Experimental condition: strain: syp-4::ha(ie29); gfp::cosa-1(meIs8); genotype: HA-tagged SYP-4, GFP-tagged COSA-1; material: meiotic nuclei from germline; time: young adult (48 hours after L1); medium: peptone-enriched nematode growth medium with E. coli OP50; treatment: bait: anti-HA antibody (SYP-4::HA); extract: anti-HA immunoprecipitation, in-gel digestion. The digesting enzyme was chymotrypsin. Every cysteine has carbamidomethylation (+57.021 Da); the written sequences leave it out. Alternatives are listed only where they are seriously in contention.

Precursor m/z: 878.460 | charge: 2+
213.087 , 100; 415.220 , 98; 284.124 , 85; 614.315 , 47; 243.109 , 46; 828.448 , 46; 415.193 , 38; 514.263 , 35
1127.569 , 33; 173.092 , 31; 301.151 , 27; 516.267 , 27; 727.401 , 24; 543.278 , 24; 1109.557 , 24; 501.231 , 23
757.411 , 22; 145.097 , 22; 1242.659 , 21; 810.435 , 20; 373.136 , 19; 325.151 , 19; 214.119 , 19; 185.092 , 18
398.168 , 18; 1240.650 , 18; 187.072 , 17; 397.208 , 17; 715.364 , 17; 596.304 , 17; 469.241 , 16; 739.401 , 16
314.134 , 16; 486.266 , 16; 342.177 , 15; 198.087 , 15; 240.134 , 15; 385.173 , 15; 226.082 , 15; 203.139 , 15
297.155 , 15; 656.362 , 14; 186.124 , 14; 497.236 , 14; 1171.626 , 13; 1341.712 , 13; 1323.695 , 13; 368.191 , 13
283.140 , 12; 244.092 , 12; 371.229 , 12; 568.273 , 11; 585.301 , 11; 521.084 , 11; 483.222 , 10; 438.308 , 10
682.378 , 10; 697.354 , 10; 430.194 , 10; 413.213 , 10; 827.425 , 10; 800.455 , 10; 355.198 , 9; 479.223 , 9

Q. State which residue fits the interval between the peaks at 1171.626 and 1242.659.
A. The peaks are 71.033 apart, matching alanine (A) with residue mass 71.037.

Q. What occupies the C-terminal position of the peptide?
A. It is leucine or isoleucine (L/I).

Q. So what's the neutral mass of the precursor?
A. It is 1754.905 Da, since (m/z − 1.00728) × 2 gives that value.

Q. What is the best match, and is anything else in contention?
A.
* TAQNVAGDEKILTPDAL (firm, 99%)

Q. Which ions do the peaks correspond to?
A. 203.14 is y2, 415.22 is y4, 516.27 is y5, 1171.63 is y11, 1242.66 is y12, 173.09 is b2, 301.15 is b3, 415.19 is b4, 514.26 is b5, 585.30 is b6, 1127.57 is b11, 1240.65 is b12, 1341.71 is b13, 397.21 is y4-H2O, 283.14 is b3-H2O, 284.12 is b3-NH3, 398.17 is b4-NH3, 497.24 is b5-NH3, 568.27 is b6-NH3, 1109.56 is b11-H2O, 1323.70 is b13-H2O, 145.10 is a2, 486.27 is a5, 185.09 is internal PD-CO, 186.12 is internal NV-CO, 187.07 is internal DA, 213.09 is internal PD, 214.12 is internal NV, 243.11 is internal QN, 244.09 is internal AGD, 314.13 is internal TPD, 342.18 is internal QNV, 371.23 is internal EKI, 373.14 is internal AGDE, 385.17 is internal TPDA, 413.21 is internal AQNV, 430.19 is internal GDEK

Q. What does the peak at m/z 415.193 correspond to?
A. The ion at m/z 415.193 is b4, corresponding to the first 4 residues (TAQN), charge 1+.

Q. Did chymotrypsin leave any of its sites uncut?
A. Missed sites: 1, after L12.